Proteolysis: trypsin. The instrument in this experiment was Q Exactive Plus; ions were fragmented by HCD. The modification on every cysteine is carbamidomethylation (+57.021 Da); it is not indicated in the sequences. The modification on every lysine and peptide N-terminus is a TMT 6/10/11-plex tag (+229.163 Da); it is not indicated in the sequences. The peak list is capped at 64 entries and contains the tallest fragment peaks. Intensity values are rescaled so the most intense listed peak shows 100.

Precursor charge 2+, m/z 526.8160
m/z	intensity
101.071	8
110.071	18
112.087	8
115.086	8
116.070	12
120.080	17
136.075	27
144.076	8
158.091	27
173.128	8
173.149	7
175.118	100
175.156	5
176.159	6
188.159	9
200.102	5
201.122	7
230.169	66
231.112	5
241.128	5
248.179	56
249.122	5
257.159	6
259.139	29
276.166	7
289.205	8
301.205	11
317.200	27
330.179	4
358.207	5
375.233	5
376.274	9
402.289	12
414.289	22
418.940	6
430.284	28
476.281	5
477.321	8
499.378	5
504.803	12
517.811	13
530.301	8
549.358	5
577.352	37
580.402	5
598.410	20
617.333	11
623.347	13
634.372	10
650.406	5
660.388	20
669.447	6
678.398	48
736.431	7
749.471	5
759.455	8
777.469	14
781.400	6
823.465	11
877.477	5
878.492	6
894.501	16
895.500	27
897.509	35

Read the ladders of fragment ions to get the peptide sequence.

Precursor at m/z 526.8160 and 2+, hence neutral mass 1051.617 Da.

y series, read from the C-terminus, beginning at water plus a proton (19.018):
y1 175.118: +156.100 = R
y2 276.166: +101.048 = T
y3 375.233: +99.067 = V
y4 476.281: +101.048 = T
y5 623.347: +147.066 = F
y6 736.431: +113.084 = L/I
Last y ion to MH+: 316.19 = S with the terminal +229.16

The b-ion series, read from the N-terminus, with a start of 1.007 (one proton):
b1 317.200: +316.193 = S with the terminal +229.16
b2 430.284: +113.084 = L/I
b3 577.352: +147.068 = F
b4 678.398: +101.046 = T
b5 777.469: +99.071 = V
From the last b ion to the whole peptide (MH+ - H2O): 257.15 = a gap (could be R + T, in either order)

So the match is SIFTVTR, and its mass works out to 1051.623 Da. The masses do not tell L from I, so that choice is not read from the ladders.

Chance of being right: 0.99
Fragment assignments: 175.118 [y1], 276.166 [y2], 375.233 [y3], 476.281 [y4], 623.347 [y5], 736.431 [y6], 317.200 [b1], 430.284 [b2], 577.352 [b3], 678.398 [b4], 777.469 [b5], 158.091 [y1-NH3], 259.139 [y2-NH3], 358.207 [y3-NH3], 660.388 [b4-H2O], 759.455 [b5-H2O], 289.205 [a1], 402.289 [a2], 549.358 [a3], 650.406 [a4], 749.471 [a5], 517.811 [prec-H2O++], 173.128 [int TV-CO], 201.122 [int TV], 231.112 [int FT-H2O], 249.122 [int FT], 112.087 [immonium R-NH3], 120.080 [immonium F], 230.169 [whole tag]